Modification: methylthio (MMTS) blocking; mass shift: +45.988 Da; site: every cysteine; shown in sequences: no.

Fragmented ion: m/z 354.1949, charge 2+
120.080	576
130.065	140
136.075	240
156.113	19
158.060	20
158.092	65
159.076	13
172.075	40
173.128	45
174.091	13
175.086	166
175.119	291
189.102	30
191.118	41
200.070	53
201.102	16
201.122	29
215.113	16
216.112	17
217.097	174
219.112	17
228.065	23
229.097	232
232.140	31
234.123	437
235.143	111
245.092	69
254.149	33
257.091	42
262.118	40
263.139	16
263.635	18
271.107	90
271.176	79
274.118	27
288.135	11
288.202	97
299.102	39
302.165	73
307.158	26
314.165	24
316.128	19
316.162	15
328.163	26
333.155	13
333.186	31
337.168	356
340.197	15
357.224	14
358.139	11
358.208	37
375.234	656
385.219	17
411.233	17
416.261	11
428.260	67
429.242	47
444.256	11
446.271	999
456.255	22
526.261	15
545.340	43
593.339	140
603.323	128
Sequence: GGFASIR (very high, 99%)
PTMs: none
Molecular formula: C31H50N10O9
Precursor error: -1.4 ppm
Bonds covered: 5 of 6
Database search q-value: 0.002
Taxon: Marchantia polymorpha
Specificity: one end was not made by the enzyme
Residues whose order the peaks leave open: none
Interpreted peaks: 446.271 y4 | 375.234 y3 | 120.080 imm. F | 234.123 a3 | 175.119 y1 | 593.339 y5 | 288.202 y2 | 271.176 y2-NH3 | 428.260 y4-H2O | 158.092 y1-NH3 | 429.242 y4-NH3 | 173.128 internal-SI-CO | 191.118 internal-FA-CO | 262.118 b3 | 358.208 y3-NH3 | 201.122 internal-SI | 219.112 internal-FA | 357.224 y3-H2O | 159.076 internal-AS | 333.155 b4

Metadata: Taxonomy: Marchantia polymorpha. Protein cleavage by trypsin. Which instrument and fragmentation? Orbitrap Exploris 480 and HCD.